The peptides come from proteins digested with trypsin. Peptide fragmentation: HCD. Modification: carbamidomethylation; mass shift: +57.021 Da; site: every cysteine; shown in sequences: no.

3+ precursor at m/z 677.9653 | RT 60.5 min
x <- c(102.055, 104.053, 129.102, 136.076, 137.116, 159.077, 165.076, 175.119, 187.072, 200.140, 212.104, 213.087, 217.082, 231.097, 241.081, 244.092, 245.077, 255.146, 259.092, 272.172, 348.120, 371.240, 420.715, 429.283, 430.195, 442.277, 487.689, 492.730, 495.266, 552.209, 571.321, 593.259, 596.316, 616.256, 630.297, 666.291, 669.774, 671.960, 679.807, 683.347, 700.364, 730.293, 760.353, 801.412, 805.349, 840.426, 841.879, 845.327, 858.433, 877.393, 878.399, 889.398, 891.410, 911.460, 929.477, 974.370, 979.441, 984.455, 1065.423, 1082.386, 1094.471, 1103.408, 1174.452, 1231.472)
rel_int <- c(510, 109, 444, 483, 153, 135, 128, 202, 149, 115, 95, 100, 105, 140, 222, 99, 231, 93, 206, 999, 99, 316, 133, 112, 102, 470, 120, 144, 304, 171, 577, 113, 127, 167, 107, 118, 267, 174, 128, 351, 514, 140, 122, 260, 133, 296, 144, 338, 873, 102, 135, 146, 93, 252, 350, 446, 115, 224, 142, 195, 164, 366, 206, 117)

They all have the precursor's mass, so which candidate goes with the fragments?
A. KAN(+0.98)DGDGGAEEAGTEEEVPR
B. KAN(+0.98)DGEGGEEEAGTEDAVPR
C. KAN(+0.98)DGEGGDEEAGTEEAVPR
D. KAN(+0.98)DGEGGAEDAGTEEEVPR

KAN(+0.98)DGEGGDEEAGTEEAVPR, listed as C.

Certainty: confident
What each peak is: y(1) (175.119) | y(2) (272.172) | y(3) (371.240) | y(4) (442.277) | y(5) (571.321) | y(6) (700.364) | y(7) (801.412) | y(8) (858.433) | y(9) (929.477) | b(2) (200.140) | b(4) (430.195) | b(6) (616.256) | b(9) (845.327) | b(10) (974.370) | b(10) 2+ (487.689) | b(11) (1103.408) | b(11) 2+ (552.209) | b(12) (1174.452) | b(13) (1231.472) | y(2)-NH3 (255.146) | y(8)-H2O (840.426) | y(8)-H2O 2+ (420.715) | y(9)-H2O (911.460) | precursor-H2O 3+ (671.960) | GT internal (159.077) | AN(+0.98) internal (187.072) | TE-H2O internal (213.087) | DE-CO internal (217.082) | TE internal (231.097) | EE-H2O internal (241.081) | GEG internal (244.092) | DE internal (245.077) | EE internal (259.092) | E immonium (102.055)